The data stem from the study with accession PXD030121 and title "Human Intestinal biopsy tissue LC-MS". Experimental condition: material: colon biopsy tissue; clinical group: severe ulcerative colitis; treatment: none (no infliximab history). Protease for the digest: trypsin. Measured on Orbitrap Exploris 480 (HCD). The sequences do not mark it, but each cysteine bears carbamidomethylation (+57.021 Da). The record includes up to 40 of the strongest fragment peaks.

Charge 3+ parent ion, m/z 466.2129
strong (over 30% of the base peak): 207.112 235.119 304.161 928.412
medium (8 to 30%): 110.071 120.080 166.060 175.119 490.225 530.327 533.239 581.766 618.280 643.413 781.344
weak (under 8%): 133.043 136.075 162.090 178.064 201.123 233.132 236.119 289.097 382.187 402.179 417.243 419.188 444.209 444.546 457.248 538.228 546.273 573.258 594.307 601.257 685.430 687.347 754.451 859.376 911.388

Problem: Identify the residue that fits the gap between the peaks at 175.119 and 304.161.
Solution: It works out to 129.042, which fits glutamate (E) (residue mass 129.043).

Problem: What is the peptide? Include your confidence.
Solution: SFPHFYQADER
ID confidence: 99%

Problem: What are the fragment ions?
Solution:
* 207.112 = a2
* 235.119 = internal PH
* 928.412 = y7
* 304.161 = y2
* 120.080 = imm F
* 533.239 = y8++
* 781.344 = y6
* 581.766 = y9++
* 490.225 = y4
* 110.071 = imm H
* 618.280 = y5
* 175.119 = y1
* 538.228 = b9-H2O++
* 573.258 = y9-NH3++
* 136.075 = imm Y
* 382.187 = internal FPH
* 419.188 = y3
* 911.388 = y7-NH3
* 601.257 = y5-NH3